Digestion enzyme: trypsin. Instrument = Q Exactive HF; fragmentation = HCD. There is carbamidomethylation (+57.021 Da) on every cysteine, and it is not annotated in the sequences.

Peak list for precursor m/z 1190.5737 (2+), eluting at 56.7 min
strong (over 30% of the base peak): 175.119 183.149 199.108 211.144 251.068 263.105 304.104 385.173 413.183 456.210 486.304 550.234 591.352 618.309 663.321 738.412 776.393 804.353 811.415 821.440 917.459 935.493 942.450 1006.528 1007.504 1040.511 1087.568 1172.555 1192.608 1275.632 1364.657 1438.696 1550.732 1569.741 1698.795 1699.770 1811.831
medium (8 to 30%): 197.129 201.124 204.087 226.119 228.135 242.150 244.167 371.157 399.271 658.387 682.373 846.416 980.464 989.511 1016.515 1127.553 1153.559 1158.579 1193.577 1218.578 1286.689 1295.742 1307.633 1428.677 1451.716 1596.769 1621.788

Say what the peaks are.
a3 242.150
int PTGE 385.173
b5 456.210
y5 618.309
b7 682.373
b8 811.415
y7 846.416
y8 917.459
b9 942.450
y9 1016.515
y10 1087.568
y12 1275.632
y13 1438.696
y14 1569.741
y15 1698.795
y16 1811.831

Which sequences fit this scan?
APTGELLEMYGMAVAEVDENLK
Confidence: 99%

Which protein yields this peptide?
Pathogen-related protein (pdam_00014686, A0A3M6U3D5, Pocillopora damicornis), residues 165 to 186 (not unique: other genes encoding it, 1).

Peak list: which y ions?
y5, y7, y8, y9, y10, y12, y13, y14, y15 and y16.

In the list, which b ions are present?
b5, b7, b8 and b9.